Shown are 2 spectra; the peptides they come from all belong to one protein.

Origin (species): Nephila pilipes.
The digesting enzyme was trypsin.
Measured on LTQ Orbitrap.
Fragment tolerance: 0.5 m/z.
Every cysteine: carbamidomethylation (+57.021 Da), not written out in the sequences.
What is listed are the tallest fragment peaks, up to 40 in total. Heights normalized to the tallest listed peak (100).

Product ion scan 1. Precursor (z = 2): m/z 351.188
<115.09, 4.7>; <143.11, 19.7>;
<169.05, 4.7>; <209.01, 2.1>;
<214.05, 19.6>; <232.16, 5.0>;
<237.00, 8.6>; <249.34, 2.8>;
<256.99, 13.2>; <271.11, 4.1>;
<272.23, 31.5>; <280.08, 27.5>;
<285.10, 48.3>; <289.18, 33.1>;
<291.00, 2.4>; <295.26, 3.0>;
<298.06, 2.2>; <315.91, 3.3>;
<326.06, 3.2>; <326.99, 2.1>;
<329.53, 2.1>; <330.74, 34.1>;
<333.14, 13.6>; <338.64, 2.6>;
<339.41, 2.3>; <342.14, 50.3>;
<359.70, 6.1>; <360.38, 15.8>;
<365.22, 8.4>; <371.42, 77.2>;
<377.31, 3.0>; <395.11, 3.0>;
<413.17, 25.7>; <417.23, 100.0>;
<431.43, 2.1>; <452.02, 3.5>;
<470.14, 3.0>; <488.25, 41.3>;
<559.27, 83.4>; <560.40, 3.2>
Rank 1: AAAAGAGGR (99%)
Peaks accounted for: 115.09 [a(2)]; 143.11 [b(2)]; 214.05 [b(3)]; 232.16 [y(2)]; 271.11 [y(3)-H2O]; 280.08 [y(7) 2+]; 285.10 [b(4)]; 289.18 [y(3)]; 360.38 [y(4)]; 395.11 [b(6)-H2O]; 413.17 [b(6)]; 417.23 [y(5)]; 470.14 [b(7)]; 488.25 [y(6)]; 559.27 [y(7)]; 560.40 [y(7) 13C]

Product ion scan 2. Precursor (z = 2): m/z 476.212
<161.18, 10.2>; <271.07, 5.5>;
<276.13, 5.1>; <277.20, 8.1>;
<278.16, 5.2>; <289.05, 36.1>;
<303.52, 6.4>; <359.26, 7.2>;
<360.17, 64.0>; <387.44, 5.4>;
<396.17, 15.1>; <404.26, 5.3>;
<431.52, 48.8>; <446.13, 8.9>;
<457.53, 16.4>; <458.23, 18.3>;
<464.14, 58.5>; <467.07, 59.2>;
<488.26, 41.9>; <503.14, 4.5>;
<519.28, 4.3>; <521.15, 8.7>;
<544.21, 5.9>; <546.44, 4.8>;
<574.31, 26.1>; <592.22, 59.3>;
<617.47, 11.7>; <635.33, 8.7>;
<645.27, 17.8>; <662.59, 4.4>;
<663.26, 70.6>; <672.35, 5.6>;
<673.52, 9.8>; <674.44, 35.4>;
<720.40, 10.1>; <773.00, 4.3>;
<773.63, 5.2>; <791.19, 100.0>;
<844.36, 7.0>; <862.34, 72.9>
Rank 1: GYGGEGAAGAAA (99%)
Peaks accounted for: 161.18 [y(2)]; 271.07 [y(4)-H2O]; 289.05 [y(4)]; 360.17 [y(5)]; 431.52 [y(6)]; 446.13 [b(5)-H2O]; 464.14 [b(5)]; 467.07 [p-H2O 2+]; 488.26 [y(7)]; 503.14 [b(6)-H2O]; 521.15 [b(6)]; 574.31 [b(7)-H2O]; 592.22 [b(7)]; 617.47 [y(8)]; 635.33 [a(8)]; 645.27 [b(8)-H2O]; 663.26 [b(8)]; 674.44 [y(9)]; 720.40 [b(9)]; 791.19 [b(10)]; 844.36 [b(11)-H2O]; 862.34 [b(11)]

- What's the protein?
  Major ampullate spidroin 3C variant 1 (MaSp3C1, A0A8X6USJ2).